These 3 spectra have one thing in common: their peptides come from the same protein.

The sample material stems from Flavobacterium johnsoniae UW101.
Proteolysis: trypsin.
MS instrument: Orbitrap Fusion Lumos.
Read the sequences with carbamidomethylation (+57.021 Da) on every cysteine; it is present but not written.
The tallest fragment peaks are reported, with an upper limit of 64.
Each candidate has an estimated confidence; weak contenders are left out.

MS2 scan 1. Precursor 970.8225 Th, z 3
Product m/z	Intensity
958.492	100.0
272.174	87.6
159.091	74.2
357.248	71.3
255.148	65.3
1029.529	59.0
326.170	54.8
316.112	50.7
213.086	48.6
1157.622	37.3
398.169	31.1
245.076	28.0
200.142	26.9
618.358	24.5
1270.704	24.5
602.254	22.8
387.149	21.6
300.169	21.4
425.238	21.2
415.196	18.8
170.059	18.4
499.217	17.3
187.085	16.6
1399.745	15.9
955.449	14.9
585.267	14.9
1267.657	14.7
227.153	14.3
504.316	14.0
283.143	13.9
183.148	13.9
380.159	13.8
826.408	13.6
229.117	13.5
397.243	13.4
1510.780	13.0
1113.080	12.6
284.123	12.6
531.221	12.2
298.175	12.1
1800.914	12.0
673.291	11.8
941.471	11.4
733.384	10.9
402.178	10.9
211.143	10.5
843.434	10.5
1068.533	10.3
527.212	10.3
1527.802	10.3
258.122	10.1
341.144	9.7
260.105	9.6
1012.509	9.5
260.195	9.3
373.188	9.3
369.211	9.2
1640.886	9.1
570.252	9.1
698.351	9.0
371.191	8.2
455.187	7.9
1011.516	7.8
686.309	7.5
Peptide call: WLDEAAPDIVCLQELKAPQDNFPLK, probability 0.99
Matched peaks:
159.09 Imm-W
183.15 internal PL-CO
211.14 internal PL
213.09 internal PD
229.12 internal LD
245.08 internal DE
260.11 internal VC
260.20 y2
272.17 a2
284.12 internal APD
300.17 b2
316.11 internal DEA
326.17 internal PDI
341.14 internal PQD
357.25 y3
371.19 internal LQE
373.19 internal IVC
387.15 internal DEAA
402.18 internal CLQ
415.20 b3
425.24 internal PDIV
455.19 internal PQDN
504.32 y4
531.22 internal CLQE
585.27 internal PDIVC
602.25 internal PQDNF
618.36 y5
686.31 b6
698.35 internal PDIVCL
733.38 y6
843.43 y7-H2O
941.47 b16++
958.49 y8
1011.52 y9-H2O
1012.51 y9-NH3
1029.53 y9
1113.08 y19++
1157.62 y10
1270.70 y11
1399.75 y12
1510.78 y13-NH3
1527.80 y13
1640.89 y14
1800.91 y15

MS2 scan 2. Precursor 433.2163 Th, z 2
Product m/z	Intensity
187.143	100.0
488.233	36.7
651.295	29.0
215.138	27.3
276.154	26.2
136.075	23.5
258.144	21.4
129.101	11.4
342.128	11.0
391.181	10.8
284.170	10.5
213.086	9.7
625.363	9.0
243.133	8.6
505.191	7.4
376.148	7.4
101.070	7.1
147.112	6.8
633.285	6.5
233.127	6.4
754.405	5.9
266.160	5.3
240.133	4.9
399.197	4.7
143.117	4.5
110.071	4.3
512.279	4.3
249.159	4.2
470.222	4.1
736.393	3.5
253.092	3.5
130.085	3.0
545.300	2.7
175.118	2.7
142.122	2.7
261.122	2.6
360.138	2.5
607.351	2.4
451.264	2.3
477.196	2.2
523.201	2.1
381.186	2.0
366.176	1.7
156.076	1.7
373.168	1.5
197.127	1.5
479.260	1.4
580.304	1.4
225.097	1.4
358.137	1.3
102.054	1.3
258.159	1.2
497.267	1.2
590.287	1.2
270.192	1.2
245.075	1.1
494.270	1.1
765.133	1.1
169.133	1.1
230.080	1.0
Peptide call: TLYPDEK, probability 0.99
Matched peaks:
102.05 Imm-E
129.10 y1-H2O
130.09 y1-NH3
136.08 Imm-Y
147.11 y1
187.14 a2
197.13 b2-H2O
213.09 internal PD
215.14 b2
233.13 internal YP-CO
245.08 internal DE
258.14 y2-H2O
261.12 internal YP
276.15 y2
342.13 internal PDE
373.17 y3-H2O
376.15 internal YPD
391.18 y3
470.22 y4-H2O
488.23 y4
505.19 internal YPDE
633.29 y5-H2O
651.30 y5

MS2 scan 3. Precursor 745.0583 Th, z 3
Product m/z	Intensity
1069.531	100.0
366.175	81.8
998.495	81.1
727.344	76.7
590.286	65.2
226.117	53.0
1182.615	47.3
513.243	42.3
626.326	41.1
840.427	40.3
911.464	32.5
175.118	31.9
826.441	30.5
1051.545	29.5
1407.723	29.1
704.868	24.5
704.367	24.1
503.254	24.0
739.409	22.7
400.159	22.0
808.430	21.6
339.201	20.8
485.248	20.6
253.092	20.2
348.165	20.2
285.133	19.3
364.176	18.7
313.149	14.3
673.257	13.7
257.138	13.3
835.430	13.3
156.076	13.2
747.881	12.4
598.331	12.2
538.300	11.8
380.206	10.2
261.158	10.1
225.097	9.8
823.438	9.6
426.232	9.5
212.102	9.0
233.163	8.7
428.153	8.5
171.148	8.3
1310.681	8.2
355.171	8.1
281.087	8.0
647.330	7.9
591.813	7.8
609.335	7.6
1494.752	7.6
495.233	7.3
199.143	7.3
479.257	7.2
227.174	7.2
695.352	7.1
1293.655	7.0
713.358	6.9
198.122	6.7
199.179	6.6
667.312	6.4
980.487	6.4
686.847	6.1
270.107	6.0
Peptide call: IDHFLLSPQIASALHSGGVDR, probability 0.99
Matched peaks:
175.12 y1
198.12 internal PQ-CO
199.18 internal LL-CO
225.10 internal HS
226.12 internal PQ
227.17 internal LL
233.16 internal FL-CO
253.09 internal DH
257.14 internal HF-CO
261.16 internal FL
285.13 internal HF
313.15 internal SPQ
339.20 internal PQI
348.17 b3-H2O
355.17 y7-H2O++
364.18 y7++
366.18 b3
400.16 internal DHF
426.23 internal LSPQ
485.25 y5-H2O
495.23 b4-H2O
503.25 y5
513.24 b4
590.29 y6
591.81 y12++
598.33 a5
609.34 b11-H2O++
626.33 b5
647.33 y13-NH3++
704.37 y14++
704.87 y14++ M+1
727.34 y7
739.41 b6
747.88 y15++
808.43 b7-H2O
826.44 b7
840.43 y8
911.46 y9
980.49 y10-H2O
998.50 y10
1051.55 b9
1069.53 y11
1182.62 y12
1293.66 y13-NH3
1310.68 y13
1407.72 y14
1494.75 y15

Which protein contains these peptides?
Exodeoxyribonuclease III Xth (Fjoh_1964, A5FIG5).

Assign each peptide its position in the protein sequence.
WLDEAAPDIVCLQELKAPQDNFPLK (21-45), TLYPDEK (191-197), IDHFLLSPQIASALHSGGVDR (217-237).

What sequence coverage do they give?
21% of the protein: 53 of 258 residues.